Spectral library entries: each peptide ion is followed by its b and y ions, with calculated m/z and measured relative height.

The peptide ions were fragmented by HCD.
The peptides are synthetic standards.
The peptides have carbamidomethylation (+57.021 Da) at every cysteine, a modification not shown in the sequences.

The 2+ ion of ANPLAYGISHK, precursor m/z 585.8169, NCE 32
147.113 [0.038] (y1)
186.087 [0.283] (b2)
283.140 [0.101] (b3)
284.172 [0.083] (y2)
371.204 [0.145] (y3)
388.208 [0.011] (y7^2)
396.224 [0.055] (b4)
444.751 [0.034] (y8^2)
467.261 [0.040] (b5)
484.288 [0.103] (y4)
493.277 [1.000] (y9^2)
541.309 [0.250] (y5)
550.298 [0.025] (y10^2)
687.346 [0.008] (b7)
704.373 [0.387] (y6)
775.410 [0.832] (y7)
888.494 [0.226] (y8)
985.547 [0.479] (y9)

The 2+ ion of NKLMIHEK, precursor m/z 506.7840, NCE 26
147.113 [0.087] (y1)
243.145 [0.270] (b2)
276.155 [0.093] (y2)
356.229 [0.240] (b3)
369.210 [0.012] (b6^2)
413.214 [0.153] (y3)
433.731 [0.077] (b7^2)
449.763 [0.167] (y7^2)
487.270 [0.070] (b4)
526.298 [0.140] (y4)
600.354 [0.061] (b5)
657.339 [0.494] (y5)
737.413 [0.088] (b6)
770.423 [1.000] (y6)
866.455 [0.092] (b7)
898.518 [0.014] (y7)

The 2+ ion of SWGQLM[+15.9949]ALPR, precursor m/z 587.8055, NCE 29
175.119 [0.045] (y1)
272.172 [0.409] (y2)
274.119 [0.482] (b2)
331.140 [0.044] (b3)
358.710 [0.049] (y6^2)
385.256 [0.076] (y3)
422.739 [0.009] (y7^2)
451.250 [0.023] (y8^2)
456.293 [0.157] (y4)
459.199 [0.050] (b4)
544.289 [0.081] (y9^2)
572.283 [0.021] (b5)
603.328 [0.215] (y5)
716.412 [0.304] (y6)
719.318 [0.007] (b6)
790.355 [0.020] (b7)
844.471 [0.106] (y7)
901.492 [1.000] (y8)
903.439 [0.017] (b8)

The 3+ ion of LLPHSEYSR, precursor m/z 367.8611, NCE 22
175.119 [0.008] (y1)
227.175 [0.093] (b2)
389.678 [0.189] (y6^2)
425.214 [0.011] (y3)
438.204 [1.000] (y7^2)
494.746 [0.077] (y8^2)
554.257 [0.014] (y4)
641.289 [0.145] (y5)
778.348 [0.025] (y6)

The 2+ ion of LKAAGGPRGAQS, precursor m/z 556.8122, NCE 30
106.050 [0.008] (y1)
234.108 [0.027] (y2)
242.186 [0.555] (b2)
305.146 [0.003] (y3)
313.223 [0.172] (b3)
362.167 [0.003] (y4)
365.186 [0.002] (y8^2)
376.232 [0.002] (b8^2)
384.261 [0.072] (b4)
436.223 [0.008] (y10^2)
440.262 [0.016] (b10^2)
441.282 [0.024] (b5)
498.303 [0.016] (b6)
500.270 [0.530] (y11^2)
504.291 [0.204] (b11^2)
518.268 [0.001] (y5)
615.321 [0.048] (y6)
672.342 [0.073] (y7)
729.364 [0.281] (y8)
751.457 [0.007] (b8)
800.401 [0.314] (y9)
808.479 [0.003] (b9)
871.438 [1.000] (y10)
879.516 [0.026] (b10)
999.533 [0.011] (y11)
1007.574 [0.004] (b11)

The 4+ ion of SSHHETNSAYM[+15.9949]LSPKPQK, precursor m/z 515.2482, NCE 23
147.113 [0.145] (y1)
175.071 [0.108] (b2)
225.098 [0.042] (b4^2)
289.620 [0.151] (b5^2)
299.190 [0.079] (y5^2)
340.143 [0.542] (b6^2)
342.706 [0.057] (y6^2)
369.867 [0.075] (y9^3)
372.224 [0.193] (y3)
393.546 [0.035] (y10^3)
397.165 [0.568] (b7^2)
399.248 [0.028] (y7^2)
421.168 [0.288] (b11^3)
422.557 [0.128] (y11^3)
440.681 [0.535] (b8^2)
449.189 [0.075] (b4)
460.571 [0.061] (y12^3)
472.765 [0.096] (y8^2)
476.199 [0.319] (b9^2)
487.874 [0.446] (b13^3)
494.254 [0.109] (y13^3)
537.268 [0.044] (y14^3)
554.297 [1.000] (y9^2)
557.731 [0.319] (b10^2)
578.232 [0.107] (b5)
582.954 [0.128] (y15^3)
589.816 [0.619] (y10^2)
597.372 [0.883] (y5)
628.640 [0.534] (y16^3)
631.249 [0.663] (b11^2)
633.332 [0.820] (y11^2)
637.960 [0.042] (b17^3)
657.651 [0.104] (y17^3)
679.279 [0.117] (b6)
684.404 [0.163] (y6)
687.791 [0.162] (b12^2)
690.353 [0.607] (y12^2)
731.307 [0.072] (b13^2)
740.877 [0.079] (y13^2)
793.322 [0.084] (b7)
797.488 [0.093] (y7)
951.391 [0.050] (b9)

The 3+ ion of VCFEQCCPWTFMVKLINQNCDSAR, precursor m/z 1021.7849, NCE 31
175.119 [0.092] (y1)
260.106 [1.000] (b2)
333.188 [0.308] (y3)
407.175 [0.241] (b3)
536.217 [0.129] (b4)
659.830 [0.116] (y11^2)
722.289 [0.148] (y6)
824.307 [0.070] (b6)
848.419 [0.071] (y14^2)
850.347 [0.191] (y7)
898.943 [0.097] (y15^2)
964.390 [0.551] (y8)
1040.509 [0.497] (y17^2)
1077.474 [0.387] (y9)
1120.524 [0.238] (y18^2)
1190.558 [0.423] (y10)
1200.539 [0.219] (y19^2)
1264.569 [0.194] (y20^2)
1318.653 [0.297] (y11)
1329.090 [0.112] (y21^2)
1402.624 [0.127] (y22^2)
1417.722 [0.116] (y12)

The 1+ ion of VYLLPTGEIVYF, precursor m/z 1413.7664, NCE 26
263.139 [0.121] (b2)
376.223 [0.382] (b3)
489.307 [0.168] (b4)
687.408 [0.035] (b6)
744.429 [0.040] (b7)
873.472 [0.590] (b8)
925.467 [1.000] (y8)
986.556 [0.575] (b9)
1038.551 [0.211] (y9)
1085.624 [0.408] (b10)
1248.688 [0.213] (b11)

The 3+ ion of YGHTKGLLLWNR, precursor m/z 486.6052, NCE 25
175.119 [0.035] (y1)
221.092 [0.042] (b2)
238.124 [0.038] (y3^2)
289.162 [0.112] (y2)
294.150 [0.017] (b5^2)
294.666 [0.147] (y4^2)
351.208 [0.048] (y5^2)
358.151 [0.077] (b3)
379.203 [0.147] (b7^2)
407.750 [0.020] (y6^2)
435.745 [0.411] (b8^2)
459.199 [0.034] (b4)
475.241 [1.000] (y3)
492.287 [0.224] (b9^2)
500.309 [0.022] (y8^2)
550.832 [0.138] (y9^2)
585.327 [0.016] (b10^2)
587.294 [0.040] (b5)
588.325 [0.737] (y4)
619.362 [0.145] (y10^2)
644.315 [0.048] (b6)
647.873 [0.230] (y11^2)
701.409 [0.183] (y5)
757.399 [0.156] (b7)
814.493 [0.013] (y6)
870.483 [0.167] (b8)
983.567 [0.027] (b9)
999.610 [0.015] (y8)
1100.657 [0.017] (y9)

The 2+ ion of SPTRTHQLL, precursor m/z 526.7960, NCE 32
132.102 [0.040] (y1)
185.092 [0.018] (b2)
245.186 [0.071] (y2)
286.140 [0.005] (b3)
340.677 [0.066] (b6^2)
373.245 [0.021] (y3)
404.707 [1.000] (b7^2)
442.241 [0.029] (b4)
461.249 [0.342] (b8^2)
483.280 [0.056] (y8^2)
510.303 [0.012] (y4)
543.289 [0.033] (b5)
611.351 [0.007] (y5)
680.347 [0.441] (b6)
767.452 [0.012] (y6)
808.406 [0.157] (b7)
868.500 [0.054] (y7)
921.490 [0.012] (b8)
965.553 [0.009] (y8)

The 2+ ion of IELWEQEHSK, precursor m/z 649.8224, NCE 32
147.113 [0.027] (y1)
234.145 [0.103] (y2)
243.134 [1.000] (b2)
356.218 [0.137] (b3)
371.204 [0.208] (y3)
379.177 [0.004] (y6^2)
472.217 [0.116] (y7^2)
500.246 [0.103] (y4)
528.759 [0.142] (y8^2)
542.297 [0.027] (b4)
593.280 [0.059] (y9^2)
628.305 [0.153] (y5)
671.340 [0.012] (b5)
757.348 [0.385] (y6)
799.398 [0.003] (b6)
928.441 [0.016] (b7)
943.427 [0.407] (y7)
1056.511 [0.314] (y8)
1065.500 [0.006] (b8)
1152.532 [0.004] (b9)
1185.553 [0.078] (y9)